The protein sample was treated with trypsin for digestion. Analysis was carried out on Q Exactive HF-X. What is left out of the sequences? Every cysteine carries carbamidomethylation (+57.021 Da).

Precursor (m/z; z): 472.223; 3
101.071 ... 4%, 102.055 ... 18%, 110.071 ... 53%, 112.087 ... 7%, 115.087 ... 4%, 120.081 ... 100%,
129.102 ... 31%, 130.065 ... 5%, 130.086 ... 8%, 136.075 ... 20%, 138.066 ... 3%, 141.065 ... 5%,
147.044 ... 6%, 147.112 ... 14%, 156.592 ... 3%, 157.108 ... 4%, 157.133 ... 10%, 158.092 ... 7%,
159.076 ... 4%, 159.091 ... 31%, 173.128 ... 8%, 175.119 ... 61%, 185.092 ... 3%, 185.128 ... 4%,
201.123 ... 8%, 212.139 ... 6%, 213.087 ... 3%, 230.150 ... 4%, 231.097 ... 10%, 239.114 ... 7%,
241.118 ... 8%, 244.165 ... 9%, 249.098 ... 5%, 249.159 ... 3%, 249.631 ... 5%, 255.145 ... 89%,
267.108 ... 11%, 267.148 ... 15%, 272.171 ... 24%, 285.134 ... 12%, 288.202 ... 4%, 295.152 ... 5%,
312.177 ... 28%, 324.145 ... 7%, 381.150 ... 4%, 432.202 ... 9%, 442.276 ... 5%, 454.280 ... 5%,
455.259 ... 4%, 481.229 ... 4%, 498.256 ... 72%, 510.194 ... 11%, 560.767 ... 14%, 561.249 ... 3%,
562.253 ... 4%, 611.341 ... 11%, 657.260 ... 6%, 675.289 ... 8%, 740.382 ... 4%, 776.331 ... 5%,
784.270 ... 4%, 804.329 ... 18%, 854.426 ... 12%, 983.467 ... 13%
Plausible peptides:
1. FFHENEIWHR, probability 0.90
Modifications: none
Calculated mass: 1413.6578 Da
Explained intensity: 64%
Backbone bonds with an ion: 8 of 9
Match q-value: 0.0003
Measured neutral mass: 1413.647 Da
Stretches of unproven order: none
Fragment annotation:
- y1, 175.119
- y2, 312.177
- y2^2+, 156.592
- y3, 498.256
- y3^2+, 249.631
- y4, 611.341
- y5, 740.382
- y6, 854.426
- y7, 983.467
- y8^2+, 560.767
- b3, 432.202
- b4, 561.249
- b5, 675.289
- b6, 804.329
- y1-18, 157.108
- y1-17, 158.092
- y2-17, 295.152
- y3-17, 481.229
- y3-17^2+, 241.118
- a2, 267.148
- a6, 776.331
- int HE-28, 239.114
- int HE-18, 249.098
- int HE, 267.108
- int FH, 285.134
- int WH, 324.145
- int HEN, 381.150
- int HENE, 510.194
- Imm-E, 102.055
- Imm-H, 110.071
- Imm-R-17, 112.087
- Imm-F, 120.081
- Imm-W, 159.091